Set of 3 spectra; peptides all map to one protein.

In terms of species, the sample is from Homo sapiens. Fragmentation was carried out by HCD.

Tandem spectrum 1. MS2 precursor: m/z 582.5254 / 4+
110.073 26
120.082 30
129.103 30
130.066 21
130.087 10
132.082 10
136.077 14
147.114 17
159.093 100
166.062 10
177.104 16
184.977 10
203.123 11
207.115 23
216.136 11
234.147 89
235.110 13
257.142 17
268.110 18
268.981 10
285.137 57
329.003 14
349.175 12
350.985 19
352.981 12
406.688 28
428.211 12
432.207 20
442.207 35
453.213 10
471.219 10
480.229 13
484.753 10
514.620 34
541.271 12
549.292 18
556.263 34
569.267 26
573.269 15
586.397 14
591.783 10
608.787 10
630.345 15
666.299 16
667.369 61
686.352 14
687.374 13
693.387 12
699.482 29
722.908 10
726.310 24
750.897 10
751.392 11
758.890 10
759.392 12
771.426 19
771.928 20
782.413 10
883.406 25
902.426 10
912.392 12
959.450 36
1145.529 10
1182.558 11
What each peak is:
147.114,y1 +K
234.147,y2 +S
349.175,y3 +D
549.292,y5 +TV
686.352,y6 +H
902.426,y8 +SE
959.450,y9 +G
480.229,y9 2+
1145.529,y10 +W
573.269,y10 2+
608.787,y11 2+ +A
666.299,y12 2+ +D
285.137,b2 +FH
432.207,b3 +F
569.267,b4 +H
406.688,b6 2+ +WG
883.406,b7 +A
442.207,b7 2+
556.263,b9 2+ +ID
1182.558,b10 +A
591.783,b10 2+
129.103,y1-H2O
130.087,y1-NH3
216.136,y2-H2O
471.219,y9-H2O 2+
257.142,a2
541.271,a4
453.213,internal HTVD
110.073,immonium H
120.082,immonium F
159.093,immonium W
Putative peptide: FHFHWGAIDAWGSEHTVDSK
How sure: 99%

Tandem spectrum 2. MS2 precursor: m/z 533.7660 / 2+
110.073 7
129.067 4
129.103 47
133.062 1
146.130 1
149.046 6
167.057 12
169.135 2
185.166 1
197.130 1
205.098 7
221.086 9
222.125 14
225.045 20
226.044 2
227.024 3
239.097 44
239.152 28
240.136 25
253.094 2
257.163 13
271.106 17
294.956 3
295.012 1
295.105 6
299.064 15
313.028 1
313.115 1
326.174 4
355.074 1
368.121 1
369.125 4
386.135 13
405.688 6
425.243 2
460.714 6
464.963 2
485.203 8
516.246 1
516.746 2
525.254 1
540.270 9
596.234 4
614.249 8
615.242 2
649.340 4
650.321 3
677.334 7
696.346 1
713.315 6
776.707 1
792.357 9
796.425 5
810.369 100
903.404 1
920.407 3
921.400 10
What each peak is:
271.106,y2 +HD
386.135,y3 +D
485.203,y4 +V
614.249,y5 +E
713.315,y6 +V
810.369,y7 +P
405.688,y7 2+
257.163,b2 +KQ
796.425,b7
253.094,y2-H2O
368.121,y3-H2O
596.234,y5-H2O
792.357,y7-H2O
921.400,y8-NH3
460.714,y8-H2O 2+
239.152,b2-H2O
240.136,b2-NH3
525.254,prec-NH3 2+
169.135,internal PV-CO
197.130,internal PV
326.174,internal PVE
425.243,internal PVEV
540.270,internal PVEVD
677.334,internal PVEVDH
110.073,immonium H
Putative peptide: KQPVEVDHD
How sure: 99%

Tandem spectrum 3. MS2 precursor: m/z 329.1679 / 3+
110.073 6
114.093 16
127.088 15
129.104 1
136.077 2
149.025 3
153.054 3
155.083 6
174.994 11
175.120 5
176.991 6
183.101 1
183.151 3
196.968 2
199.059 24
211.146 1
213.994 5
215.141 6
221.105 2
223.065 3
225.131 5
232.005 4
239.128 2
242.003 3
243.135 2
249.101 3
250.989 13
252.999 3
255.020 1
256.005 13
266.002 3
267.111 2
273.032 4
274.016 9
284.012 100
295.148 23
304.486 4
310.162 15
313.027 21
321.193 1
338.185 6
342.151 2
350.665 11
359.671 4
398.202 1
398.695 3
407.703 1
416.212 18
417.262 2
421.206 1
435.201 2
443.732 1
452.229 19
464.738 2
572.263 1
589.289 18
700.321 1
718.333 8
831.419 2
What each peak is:
175.120,y1 +R
338.185,y2 +Y
452.229,y3 +N
589.289,y4 +H
295.148,y4 2+
718.333,y5 +E
359.671,y5 2+
831.419,y6 +L
416.212,y6 2+
464.738,y7 2+ +P
310.162,y7 3+
155.083,b2 +GP
435.201,y3-NH3
572.263,y4-NH3
700.321,y5-H2O
350.665,y5-H2O 2+
407.703,y6-NH3 2+
127.088,a2
110.073,immonium H
136.077,immonium Y
Putative peptide: GPLEHNYR
How sure: 99%

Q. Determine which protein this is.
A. Carbonic anhydrase 5B, mitochondrial (CA5B, Q9Y2D0).

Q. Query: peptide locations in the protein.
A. GPLEHNYR (118-125), FHFHWGAIDAWGSEHTVDSK (129-148), KQPVEVDHD (249-257).

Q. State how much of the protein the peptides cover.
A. The protein has 317 residues and they cover 37 of them (12%).